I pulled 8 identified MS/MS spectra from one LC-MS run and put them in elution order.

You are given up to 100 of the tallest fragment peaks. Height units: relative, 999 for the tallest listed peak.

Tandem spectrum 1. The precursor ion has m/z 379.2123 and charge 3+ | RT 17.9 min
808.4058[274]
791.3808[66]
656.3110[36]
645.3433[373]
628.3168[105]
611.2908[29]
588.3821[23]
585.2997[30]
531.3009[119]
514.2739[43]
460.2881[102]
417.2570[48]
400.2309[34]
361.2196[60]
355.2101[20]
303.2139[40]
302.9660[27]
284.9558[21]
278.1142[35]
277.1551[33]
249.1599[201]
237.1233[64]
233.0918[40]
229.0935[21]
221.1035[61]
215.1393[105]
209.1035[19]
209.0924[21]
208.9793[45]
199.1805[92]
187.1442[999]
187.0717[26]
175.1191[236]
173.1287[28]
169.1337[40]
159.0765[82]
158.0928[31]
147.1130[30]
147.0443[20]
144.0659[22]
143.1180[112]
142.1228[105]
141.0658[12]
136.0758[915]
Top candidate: TLIYNNNKR
Match probability: 0.99
Elemental formula: C49H82N16O15 | Taxon: Equus caballus | Precursor neutral mass: 1134.615 Da | Order not shown by the fragments: T1-L2
Assigned peaks:
136.0758: imm(Y)
158.0928: y1-NH3
175.1191: y1
187.1442: a2
215.1393: b2
229.0935: internal NN
249.1599: internal IY-CO
277.1551: internal IY
278.1142: internal YN
303.2139: y2
400.2309: y3-NH3
417.2570: y3
514.2739: y4-NH3
531.3009: y4
628.3168: y5-NH3
645.3433: y5
791.3808: y6-NH3
808.4058: y6

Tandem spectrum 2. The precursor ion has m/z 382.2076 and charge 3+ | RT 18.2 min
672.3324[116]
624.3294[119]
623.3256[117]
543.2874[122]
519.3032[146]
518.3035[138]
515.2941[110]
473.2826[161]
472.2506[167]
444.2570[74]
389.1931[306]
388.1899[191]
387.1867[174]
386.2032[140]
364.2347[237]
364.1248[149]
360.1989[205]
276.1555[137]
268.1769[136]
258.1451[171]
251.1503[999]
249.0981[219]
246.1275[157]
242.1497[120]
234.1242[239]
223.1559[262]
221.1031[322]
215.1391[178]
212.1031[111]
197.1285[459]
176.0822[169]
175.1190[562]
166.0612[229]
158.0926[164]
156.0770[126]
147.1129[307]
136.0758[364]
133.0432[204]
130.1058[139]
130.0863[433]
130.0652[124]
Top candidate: RVSEAELANR
Match probability: 0.99
Elemental formula: C46H81N17O17 | Taxon: Equus caballus | Precursor neutral mass: 1143.601 Da | Order not shown by the fragments: R1-E4, A8-N9
Assigned peaks:
158.0926: y1-NH3
175.1190: y1
360.1989: y3
444.2570: a4
472.2506: b4
473.2826: y4
515.2941: a5
543.2874: b5
672.3324: b6

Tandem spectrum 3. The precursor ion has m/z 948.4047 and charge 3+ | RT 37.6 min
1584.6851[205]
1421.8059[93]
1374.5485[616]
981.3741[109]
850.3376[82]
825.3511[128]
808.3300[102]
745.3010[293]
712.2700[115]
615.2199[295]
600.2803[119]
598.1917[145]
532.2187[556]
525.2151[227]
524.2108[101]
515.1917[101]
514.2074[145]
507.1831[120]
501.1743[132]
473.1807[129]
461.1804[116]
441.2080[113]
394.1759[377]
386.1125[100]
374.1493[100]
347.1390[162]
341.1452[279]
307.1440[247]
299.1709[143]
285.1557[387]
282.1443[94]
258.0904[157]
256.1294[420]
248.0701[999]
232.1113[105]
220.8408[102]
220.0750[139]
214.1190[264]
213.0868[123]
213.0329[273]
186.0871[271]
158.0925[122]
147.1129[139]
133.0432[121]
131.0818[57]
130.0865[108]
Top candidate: SC(+57.02)VNAIPDQC(+57.02)NPLPC(+57.02)KEDGYMSC(+57.02)K
Match probability: 0.90
Elemental formula: C115H183N33O41S5 | Taxon: Equus caballus | Precursor neutral mass: 2842.192 Da | Order not shown by the fragments: S1-C2, I6-N11, P12-L13, P14-D18, G19-Y20
Assigned peaks:
130.0865: y1-NH3
133.0432: imm(C(cam))
147.1129: y1
158.0925: internal NA-CO
186.0871: internal NA
213.0868: internal PD
214.1190: internal VN
220.0750: a2
248.0701: b2
258.0904: internal PC(+57.02)
285.1557: internal VNA
299.1709: internal NAI
307.1440: y2
341.1452: internal PDQ
347.1390: b3
374.1493: internal C(+57.02)VN
394.1759: y3
461.1804: b4
501.1743: internal PDQC(+57.02)
514.2074: b5-H2O
515.1917: b5-NH3
525.2151: y4
532.2187: b5
615.2199: internal PDQC(+57.02)N
712.2700: internal PDQC(+57.02)NP
745.3010: y6
1374.5485: y11
1584.6851: y13

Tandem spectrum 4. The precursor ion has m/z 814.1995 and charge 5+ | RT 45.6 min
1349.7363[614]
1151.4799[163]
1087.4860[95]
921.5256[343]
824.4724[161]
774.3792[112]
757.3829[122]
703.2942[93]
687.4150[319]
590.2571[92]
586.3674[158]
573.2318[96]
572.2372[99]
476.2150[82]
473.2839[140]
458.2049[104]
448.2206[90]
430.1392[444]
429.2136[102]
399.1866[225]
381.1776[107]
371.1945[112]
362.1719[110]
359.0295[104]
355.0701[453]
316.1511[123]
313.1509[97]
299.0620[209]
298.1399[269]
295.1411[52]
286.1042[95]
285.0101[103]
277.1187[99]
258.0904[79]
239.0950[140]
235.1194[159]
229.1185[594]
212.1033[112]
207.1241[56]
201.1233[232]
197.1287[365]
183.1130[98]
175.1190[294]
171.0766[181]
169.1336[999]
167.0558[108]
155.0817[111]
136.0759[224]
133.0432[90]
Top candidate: IDSTPVPGGTYNALC(+57.02)IKDEEKPC(+57.02)GDPPSFPHTILQGR
Match probability: 0.90
Elemental formula: C177H276N48O58S2 | Taxon: Equus caballus | Precursor neutral mass: 4065.961 Da | Order not shown by the fragments: I1-D2, T4-D25, P26-F29, L34-G36
Assigned peaks:
133.0432: imm(C(cam))
136.0759: imm(Y)
175.1190: y1
201.1233: a2
212.1033: internal PGG
229.1185: b2
298.1399: b3-H2O
313.1509: internal PGGT
316.1511: b3
399.1866: b4-H2O
429.2136: internal PPSF
430.1392: internal PC(+57.02)GD
473.2839: y4
476.2150: internal PGGTY
586.3674: y5
590.2571: internal PGGTYN
687.4150: y6
824.4724: y7
921.5256: y8
1349.7363: y12

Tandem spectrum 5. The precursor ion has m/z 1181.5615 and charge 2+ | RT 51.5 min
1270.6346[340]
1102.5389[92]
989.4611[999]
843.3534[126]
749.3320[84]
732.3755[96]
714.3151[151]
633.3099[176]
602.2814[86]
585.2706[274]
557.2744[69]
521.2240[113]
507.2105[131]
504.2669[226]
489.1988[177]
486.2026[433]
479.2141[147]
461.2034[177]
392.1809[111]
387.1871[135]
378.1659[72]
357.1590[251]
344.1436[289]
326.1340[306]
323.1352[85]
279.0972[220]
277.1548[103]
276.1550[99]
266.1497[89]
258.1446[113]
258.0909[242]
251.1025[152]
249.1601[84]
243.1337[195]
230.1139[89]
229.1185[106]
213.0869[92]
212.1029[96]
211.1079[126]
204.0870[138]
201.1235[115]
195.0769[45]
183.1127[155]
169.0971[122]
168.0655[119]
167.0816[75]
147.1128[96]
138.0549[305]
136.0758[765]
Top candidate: EVDYLETQNPALPC(+57.02)VEVEEK
Match probability: 0.99
Elemental formula: C102H160N24O38S | Taxon: Equus caballus | Precursor neutral mass: 2361.108 Da | Order not shown by the fragments: E1-V2, L5-E6, T7-N9, P10-A11, P13-C14, V17-E18
Assigned peaks:
136.0758: imm(Y)
147.1128: y1
169.0971: internal PA
201.1235: a2
211.1079: b2-H2O
212.1029: internal NP
229.1185: b2
230.1139: internal TQ
243.1337: internal LE
249.1601: internal YL-CO
251.1025: internal DY-CO
258.0909: internal PC(+57.02)
258.1446: y2-H2O
276.1550: y2
277.1548: internal YL
279.0972: internal DY
326.1340: b3-H2O
344.1436: b3
357.1590: internal PC(+57.02)V
378.1659: internal VDY
387.1871: y3-H2O
392.1809: internal DYL
479.2141: a4
486.2026: internal PC(+57.02)VE
489.1988: b4-H2O
504.2669: y4
507.2105: b4
521.2240: internal DYLE
585.2706: internal PC(+57.02)VEV
602.2814: b5-H2O
633.3099: y5
714.3151: internal PC(+57.02)VEVE
732.3755: y6
749.3320: b6
989.4611: y8
1102.5389: y9
1270.6346: y11

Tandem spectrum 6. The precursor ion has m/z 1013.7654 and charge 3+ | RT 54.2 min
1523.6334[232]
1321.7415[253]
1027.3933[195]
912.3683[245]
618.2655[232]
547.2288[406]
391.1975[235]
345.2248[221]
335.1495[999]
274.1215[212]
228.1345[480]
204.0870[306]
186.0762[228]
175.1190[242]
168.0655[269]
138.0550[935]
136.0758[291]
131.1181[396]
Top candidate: LC(+57.02)ADEEC(+57.02)SHPISMAVALQDYMAPDC(+57.02)R
Match probability: 0.90
Elemental formula: C124H195N35O44S5 | Precursor neutral mass: 3038.274 Da | Order not shown by the fragments: L1-C2, A3-Q18, Y20-M21, P23-D24
Assigned peaks:
136.0758: imm(Y)
175.1190: y1
274.1215: b2
335.1495: y2
547.2288: y4
618.2655: y5
912.3683: y7
1027.3933: y8

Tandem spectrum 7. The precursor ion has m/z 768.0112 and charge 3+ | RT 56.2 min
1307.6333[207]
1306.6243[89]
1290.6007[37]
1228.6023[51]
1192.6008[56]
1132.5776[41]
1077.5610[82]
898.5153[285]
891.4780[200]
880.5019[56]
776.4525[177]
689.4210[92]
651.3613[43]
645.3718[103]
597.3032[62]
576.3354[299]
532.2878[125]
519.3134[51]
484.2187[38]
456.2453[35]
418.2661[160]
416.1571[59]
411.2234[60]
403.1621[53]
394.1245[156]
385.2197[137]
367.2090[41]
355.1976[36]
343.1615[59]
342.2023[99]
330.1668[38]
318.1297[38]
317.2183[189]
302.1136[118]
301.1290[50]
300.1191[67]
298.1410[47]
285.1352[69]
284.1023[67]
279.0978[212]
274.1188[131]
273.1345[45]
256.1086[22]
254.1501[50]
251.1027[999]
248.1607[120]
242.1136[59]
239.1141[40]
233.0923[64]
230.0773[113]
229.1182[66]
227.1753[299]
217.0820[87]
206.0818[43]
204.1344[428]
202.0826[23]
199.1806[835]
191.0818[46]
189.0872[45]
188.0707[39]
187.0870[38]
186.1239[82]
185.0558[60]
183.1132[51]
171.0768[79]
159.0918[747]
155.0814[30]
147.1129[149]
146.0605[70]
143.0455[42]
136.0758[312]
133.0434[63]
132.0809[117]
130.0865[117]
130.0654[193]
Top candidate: DYDWTSELC(+57.02)SM(+15.99)PGVIFHTK
Match probability: 0.99
Elemental formula: C102H148N24O33S2 | Precursor neutral mass: 2301.012 Da | Order not shown by the fragments: D1-Y2, W4-C9, S10-M11, P12-V14
Assigned peaks:
130.0865: y1-NH3
133.0434: imm(C(cam))
136.0758: imm(Y)
147.1129: y1
159.0918: imm(W)
248.1607: y2
251.1027: a2
254.1501: internal PGV
279.0978: b2
300.1191: internal TSE-H2O
318.1297: internal TSE
330.1668: internal SEL
367.2090: y3-H2O
385.2197: y3
394.1245: b3
403.1621: internal DWT
532.2878: y4
645.3718: y5
651.3613: internal PGVIFH
880.5019: y8-H2O
898.5153: y8
1132.5776: y10
Another precursor seems to contribute: LLDNWDSLGTTLGK [z=2] - y2 204.1344, b2 227.1753, y3 317.2183, b3 342.2023, y4 418.2661, b4 456.2453, y5 519.3134, y6 576.3354, y7 689.4210, y8 776.4525, y9 891.4780, y10 1077.5610, y12 1306.6243

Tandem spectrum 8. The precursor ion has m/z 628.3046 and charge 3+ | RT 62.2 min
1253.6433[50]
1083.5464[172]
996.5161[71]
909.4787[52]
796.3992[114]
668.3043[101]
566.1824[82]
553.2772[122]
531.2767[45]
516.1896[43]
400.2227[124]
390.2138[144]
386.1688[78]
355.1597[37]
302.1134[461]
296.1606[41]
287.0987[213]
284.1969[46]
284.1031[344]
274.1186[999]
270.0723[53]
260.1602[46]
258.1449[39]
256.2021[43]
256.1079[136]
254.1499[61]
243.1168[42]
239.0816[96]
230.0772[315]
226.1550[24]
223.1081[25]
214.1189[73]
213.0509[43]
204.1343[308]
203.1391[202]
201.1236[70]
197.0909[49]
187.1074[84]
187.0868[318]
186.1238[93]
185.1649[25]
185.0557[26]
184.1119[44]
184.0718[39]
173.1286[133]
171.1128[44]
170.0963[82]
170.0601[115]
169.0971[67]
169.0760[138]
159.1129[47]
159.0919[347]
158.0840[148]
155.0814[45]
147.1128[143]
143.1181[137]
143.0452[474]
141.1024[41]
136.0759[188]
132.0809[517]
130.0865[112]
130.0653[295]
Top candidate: DWVNDGLSSLKDYWGK
Match probability: 0.99
Elemental formula: C86H123N21O27 | Taxon: Equus caballus | Precursor neutral mass: 1881.892 Da | Order not shown by the fragments: D1-W2, V3-D5, G6-L7
Assigned peaks:
130.0865: y1-NH3
136.0759: imm(Y)
143.1181: internal GL-CO
147.1128: y1
159.0919: imm(W)
171.1128: internal GL
173.1286: internal LS-CO
186.1238: y2-H2O
187.1074: y2-NH3
201.1236: internal LS
204.1343: y2
214.1189: internal VN
230.0772: internal ND
258.1449: internal GLS
274.1186: a2
284.1031: b2-H2O
287.0987: internal NDG
302.1134: b2
386.1688: internal VNDG
390.2138: y3
553.2772: y4
668.3043: y5
796.3992: y6
909.4787: y7
996.5161: y8
1083.5464: y9
1253.6433: y11

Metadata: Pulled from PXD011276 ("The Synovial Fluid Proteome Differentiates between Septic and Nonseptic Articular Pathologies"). Sample: Equus caballus. The study profiles the equine synovial fluid proteome to find protein markers that separate septic from non-septic joint disease, and osteoarthritis from osteochondrosis. Synovial fluid from clinically diagnosed horses and from healthy abattoir joints was compared by label-free quantitative proteomics. The runs here cover the healthy, osteoarthritis and osteochondrosis groups. Experimental condition: material: synovial fluid; health: osteochondrosis; extract: ProteoMiner low-abundance protein enrichment, on-bead tryptic digest. Protease used: trypsin. Acquired on Q Exactive.